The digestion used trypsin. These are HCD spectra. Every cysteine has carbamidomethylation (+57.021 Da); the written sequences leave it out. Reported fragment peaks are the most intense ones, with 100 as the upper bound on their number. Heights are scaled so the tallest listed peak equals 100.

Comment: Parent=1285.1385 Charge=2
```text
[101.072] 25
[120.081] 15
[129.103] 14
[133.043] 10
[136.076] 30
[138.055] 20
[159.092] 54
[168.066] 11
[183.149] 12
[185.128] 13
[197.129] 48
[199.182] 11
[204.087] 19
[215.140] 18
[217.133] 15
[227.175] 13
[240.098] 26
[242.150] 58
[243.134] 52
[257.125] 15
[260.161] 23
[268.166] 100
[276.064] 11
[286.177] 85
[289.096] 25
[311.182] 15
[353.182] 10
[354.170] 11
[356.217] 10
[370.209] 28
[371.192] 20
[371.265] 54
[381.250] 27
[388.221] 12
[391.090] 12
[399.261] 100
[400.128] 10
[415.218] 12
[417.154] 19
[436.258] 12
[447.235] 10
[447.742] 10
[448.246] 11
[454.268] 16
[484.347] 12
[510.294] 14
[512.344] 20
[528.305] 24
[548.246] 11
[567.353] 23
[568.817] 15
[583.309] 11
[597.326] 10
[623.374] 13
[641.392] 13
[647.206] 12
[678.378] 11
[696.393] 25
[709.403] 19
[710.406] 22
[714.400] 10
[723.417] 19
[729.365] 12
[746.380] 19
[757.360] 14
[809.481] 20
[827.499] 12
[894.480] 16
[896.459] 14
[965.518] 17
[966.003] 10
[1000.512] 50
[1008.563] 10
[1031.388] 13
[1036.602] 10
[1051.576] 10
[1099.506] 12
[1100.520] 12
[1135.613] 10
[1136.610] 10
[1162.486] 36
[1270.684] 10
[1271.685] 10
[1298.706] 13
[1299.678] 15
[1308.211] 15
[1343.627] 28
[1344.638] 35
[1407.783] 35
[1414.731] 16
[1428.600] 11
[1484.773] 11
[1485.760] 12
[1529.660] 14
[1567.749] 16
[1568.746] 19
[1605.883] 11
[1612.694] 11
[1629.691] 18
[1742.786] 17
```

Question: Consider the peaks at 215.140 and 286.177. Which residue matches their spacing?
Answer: Subtraction gives 71.037, which matches the residue mass of alanine (A) (71.037).

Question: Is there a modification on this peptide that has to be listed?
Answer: No, nothing to report.

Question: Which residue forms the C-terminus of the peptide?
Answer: That is leucine or isoleucine (L/I).

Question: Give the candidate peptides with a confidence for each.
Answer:
- LTALIESVLTTHQPTWDDCQQL - 99%

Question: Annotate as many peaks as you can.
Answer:
260.161	y2 +QL
388.221	y3 +Q
548.246	y4 +C
1162.486	y9
1629.691	y13
1742.786	y14 +L
215.140	b2 +LT
286.177	b3 +A
399.261	b4 +L
512.344	b5 +I
641.392	b6 +E
827.499	b8 +SV
1407.783	b13
1605.883	b15 +PT
242.150	y2-H2O
243.134	y2-NH3
370.209	y3-H2O
371.192	y3-NH3
197.129	b2-H2O
268.166	b3-H2O
381.250	b4-H2O
623.374	b6-H2O
710.406	b7-H2O
809.481	b8-H2O
371.265	a4
484.347	a5
356.217	internal-LIE
391.090	internal-DDC
417.154	internal-CQQ
101.072	Q immonium
133.043	C(cam) immonium
159.092	W immonium

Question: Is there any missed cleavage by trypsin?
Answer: Zero missed sites.

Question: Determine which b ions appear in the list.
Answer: b2, b3, b4, b5, b6, b8, b13 and b15.